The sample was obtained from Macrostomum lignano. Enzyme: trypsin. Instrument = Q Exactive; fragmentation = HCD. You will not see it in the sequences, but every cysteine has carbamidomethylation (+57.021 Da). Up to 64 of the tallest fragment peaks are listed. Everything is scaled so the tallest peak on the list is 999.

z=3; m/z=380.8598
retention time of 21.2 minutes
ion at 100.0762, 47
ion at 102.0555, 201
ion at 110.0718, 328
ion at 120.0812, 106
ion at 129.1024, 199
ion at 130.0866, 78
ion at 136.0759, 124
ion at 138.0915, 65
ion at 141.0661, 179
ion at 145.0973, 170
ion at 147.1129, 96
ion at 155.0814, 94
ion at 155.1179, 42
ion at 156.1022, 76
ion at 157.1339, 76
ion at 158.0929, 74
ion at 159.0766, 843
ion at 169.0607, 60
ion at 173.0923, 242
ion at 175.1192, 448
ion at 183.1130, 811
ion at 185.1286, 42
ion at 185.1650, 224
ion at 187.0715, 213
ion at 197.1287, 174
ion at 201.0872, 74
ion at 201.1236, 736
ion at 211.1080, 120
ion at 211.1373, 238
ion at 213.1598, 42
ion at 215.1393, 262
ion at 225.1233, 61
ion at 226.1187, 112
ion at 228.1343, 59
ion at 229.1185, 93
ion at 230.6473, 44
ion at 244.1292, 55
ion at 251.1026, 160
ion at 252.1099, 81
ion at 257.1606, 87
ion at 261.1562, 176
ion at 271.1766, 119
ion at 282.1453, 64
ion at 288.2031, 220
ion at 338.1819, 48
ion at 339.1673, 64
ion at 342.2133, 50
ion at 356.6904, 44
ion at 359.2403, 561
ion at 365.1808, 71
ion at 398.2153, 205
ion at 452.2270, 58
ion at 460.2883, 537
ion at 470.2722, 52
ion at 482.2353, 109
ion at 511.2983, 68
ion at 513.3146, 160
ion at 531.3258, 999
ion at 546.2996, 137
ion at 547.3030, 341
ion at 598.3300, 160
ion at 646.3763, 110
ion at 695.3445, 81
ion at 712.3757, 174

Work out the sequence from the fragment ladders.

The precursor m/z of 380.8598 at charge 3+ translates to a neutral mass of 1139.558 Da.

y series from the C-terminal end, starting value H2O + H+ (19.018):
y1 147.1129: +128.0951 = K
y2 261.1562: +114.0433 = N
y3 398.2153: +137.0591 = H
y4 511.2983: +113.0830 = L/I
y5 598.3300: +87.0317 = S
y6 712.3757: +114.0457 = N
Going from the last y ion to the whole peptide (MH+): 428.19 = a gap that this step does not resolve

Putting the steps together: <428.19>NSLHNK. This is not a full sequence. Any L could be I.

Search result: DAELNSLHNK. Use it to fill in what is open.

Gap 428.19 -> DAEL (428.191)
Peptide mass: 1139.557 Da (calculated).

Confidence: 99%
Fragment assignments:
imm E	102.0555
imm H	110.0718
y1-H2O	129.1024
y1-NH3	130.0866
y1	147.1129
a2	159.0766
b2-H2O	169.0607
b2	187.0715
y2-NH3	244.1292
y2	261.1562
internal SLH	338.1819
y6^2	356.6904
y3	398.2153
internal NSLH	452.2270
y4	511.2983
y5	598.3300
y6-NH3	695.3445
y6	712.3757